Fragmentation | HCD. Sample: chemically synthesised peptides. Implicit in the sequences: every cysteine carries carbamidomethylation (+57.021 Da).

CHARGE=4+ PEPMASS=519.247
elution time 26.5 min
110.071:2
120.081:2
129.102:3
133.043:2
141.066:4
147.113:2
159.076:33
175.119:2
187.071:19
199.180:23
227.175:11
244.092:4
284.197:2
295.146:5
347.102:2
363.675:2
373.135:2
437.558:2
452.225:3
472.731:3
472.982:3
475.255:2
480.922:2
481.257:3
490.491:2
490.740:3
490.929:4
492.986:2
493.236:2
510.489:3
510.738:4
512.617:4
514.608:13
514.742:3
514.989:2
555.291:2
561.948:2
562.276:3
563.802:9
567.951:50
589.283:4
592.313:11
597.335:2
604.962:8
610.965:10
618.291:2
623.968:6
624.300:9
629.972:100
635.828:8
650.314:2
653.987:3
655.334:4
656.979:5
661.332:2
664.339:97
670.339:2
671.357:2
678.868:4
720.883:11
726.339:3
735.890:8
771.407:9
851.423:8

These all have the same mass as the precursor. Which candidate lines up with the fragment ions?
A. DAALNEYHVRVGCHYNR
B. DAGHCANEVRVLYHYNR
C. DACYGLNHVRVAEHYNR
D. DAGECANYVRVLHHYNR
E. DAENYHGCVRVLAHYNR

DAGECANYVRVLHHYNR, choice D. The number of matched b and y ions is 6 for A, 8 for B, 7 for C, 19 for D and 6 for E.

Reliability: 0.99
Peak annotations: 110.07 = Imm-H; 133.04 = Imm-C(cam); 159.08 = a2; 175.12 = y1; 187.07 = b2; 244.09 = b3; 295.15 = y4 2+; 347.10 = GEC internal; 363.68 = y5 2+; 373.14 = b4; 452.23 = y3; 472.73 = y15 4+; 472.98 = y15 4+ isotope; 490.49 = y16 4+; 490.74 = y16 4+ isotope; 490.93 = y11 3+; 514.61 = y12 3+; 514.74 = p-H2O 4+; 514.99 = p-NH3 4+; 567.95 = y13 3+; 589.28 = y4; 597.34 = y9 2+; 610.97 = y14 3+; 629.97 = y15 3+; 678.87 = y10 2+; 726.34 = y5; 735.89 = y11 2+; 771.41 = y12 2+; 851.42 = y13 2+